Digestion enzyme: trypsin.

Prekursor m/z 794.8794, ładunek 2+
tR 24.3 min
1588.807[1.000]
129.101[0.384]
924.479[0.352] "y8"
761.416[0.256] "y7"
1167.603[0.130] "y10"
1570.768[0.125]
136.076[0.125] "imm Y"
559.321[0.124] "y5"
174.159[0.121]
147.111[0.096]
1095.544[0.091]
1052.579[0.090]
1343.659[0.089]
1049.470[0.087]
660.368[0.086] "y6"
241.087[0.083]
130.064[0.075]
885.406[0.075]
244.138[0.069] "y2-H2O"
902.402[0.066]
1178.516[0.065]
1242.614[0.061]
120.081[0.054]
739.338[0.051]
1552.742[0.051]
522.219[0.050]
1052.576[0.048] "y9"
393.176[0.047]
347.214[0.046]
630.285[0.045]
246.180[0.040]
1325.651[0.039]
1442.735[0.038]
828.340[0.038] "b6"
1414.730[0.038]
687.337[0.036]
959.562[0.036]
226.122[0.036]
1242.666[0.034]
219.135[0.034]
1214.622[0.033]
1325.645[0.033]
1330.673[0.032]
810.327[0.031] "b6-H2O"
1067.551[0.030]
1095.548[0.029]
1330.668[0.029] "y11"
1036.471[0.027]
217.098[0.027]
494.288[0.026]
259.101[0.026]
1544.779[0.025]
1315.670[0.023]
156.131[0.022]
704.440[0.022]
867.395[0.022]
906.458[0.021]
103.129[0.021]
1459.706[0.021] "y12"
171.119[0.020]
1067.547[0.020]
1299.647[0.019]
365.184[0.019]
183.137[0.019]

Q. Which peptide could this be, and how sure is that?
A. [Acetyl]-SEYDKYTTPLSSR (confident, 99%)

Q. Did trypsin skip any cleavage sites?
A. 1: after K5.